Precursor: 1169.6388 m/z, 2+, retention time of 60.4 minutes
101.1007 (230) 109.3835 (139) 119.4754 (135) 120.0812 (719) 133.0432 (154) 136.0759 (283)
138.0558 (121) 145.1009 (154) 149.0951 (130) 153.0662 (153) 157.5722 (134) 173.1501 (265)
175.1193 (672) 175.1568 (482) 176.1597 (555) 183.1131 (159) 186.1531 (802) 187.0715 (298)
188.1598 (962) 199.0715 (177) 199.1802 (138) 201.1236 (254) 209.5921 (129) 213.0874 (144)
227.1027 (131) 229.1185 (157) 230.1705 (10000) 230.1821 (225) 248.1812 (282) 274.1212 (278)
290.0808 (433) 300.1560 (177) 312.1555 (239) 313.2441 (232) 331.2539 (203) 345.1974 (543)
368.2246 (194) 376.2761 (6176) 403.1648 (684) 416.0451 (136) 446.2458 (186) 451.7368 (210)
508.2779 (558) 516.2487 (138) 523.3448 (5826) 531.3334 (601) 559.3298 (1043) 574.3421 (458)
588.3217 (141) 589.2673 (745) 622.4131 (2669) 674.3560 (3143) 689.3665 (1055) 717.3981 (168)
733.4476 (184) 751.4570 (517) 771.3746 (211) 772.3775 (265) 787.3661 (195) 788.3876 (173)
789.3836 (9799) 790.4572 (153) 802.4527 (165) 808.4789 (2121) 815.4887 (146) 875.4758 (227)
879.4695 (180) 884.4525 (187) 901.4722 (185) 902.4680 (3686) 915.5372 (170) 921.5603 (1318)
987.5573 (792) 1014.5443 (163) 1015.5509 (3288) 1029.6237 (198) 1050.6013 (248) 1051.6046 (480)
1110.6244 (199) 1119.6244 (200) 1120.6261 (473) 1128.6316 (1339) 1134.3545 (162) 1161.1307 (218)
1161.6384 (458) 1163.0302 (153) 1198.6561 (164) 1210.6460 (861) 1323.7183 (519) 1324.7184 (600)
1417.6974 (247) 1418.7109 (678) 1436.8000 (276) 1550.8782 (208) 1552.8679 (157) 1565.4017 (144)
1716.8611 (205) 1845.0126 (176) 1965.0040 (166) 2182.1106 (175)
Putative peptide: (tmt)-TK(succ)DDIIIC(cam)EIGEVFK(tmt) 90%
Formula: C99[13C]8H174N20[15N]2O33S | Backbone bonds with an ion: 13 of 14 | Protein's organism: Mus musculus | Measured neutral mass: 2337.263 Da | Order not fixed by the main ion series: T1-K2
Ions assigned: 120.0812 immonium F, 133.0432 immonium C(cam), 187.0715 internal-GE, 201.1236 internal-DI-CO, 229.1185 internal-DI, 230.1705 cleaved tag, 274.1212 internal-IC(cam), 290.0808 internal-C(cam)E, 300.1560 internal-EIG, 376.2761 y1, 403.1648 internal-IC(cam)E, 516.2487 internal-IIC(cam)E, 523.3448 y2, 531.3334 a2, 559.3298 b2, 622.4131 y3, 674.3560 b3, 733.4476 y4-H2O, 751.4570 y4, 771.3746 b4-H2O, 789.3836 b4, 808.4789 y5, 884.4525 b5-H2O, 902.4680 b5, 921.5603 y6, 987.5573 a6, 1015.5509 b6, 1050.6013 y7, 1110.6244 b7-H2O, 1128.6316 b7, 1161.1307 parent-NH3++, 1161.6384 parent-NH3++ 13C, 1210.6460 y8, 1323.7183 y9, 1324.7184 y9 13C, 1417.6974 b9, 1436.8000 y10, 1716.8611 b12

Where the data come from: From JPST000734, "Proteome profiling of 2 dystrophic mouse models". Biological source: Mus musculus. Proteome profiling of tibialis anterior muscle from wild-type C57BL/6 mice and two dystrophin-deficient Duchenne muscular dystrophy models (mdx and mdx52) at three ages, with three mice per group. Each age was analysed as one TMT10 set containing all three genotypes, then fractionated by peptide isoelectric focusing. Enzyme used for proteolysis: trypsin. Precursors were fragmented using HCD; instrument: Q Exactive.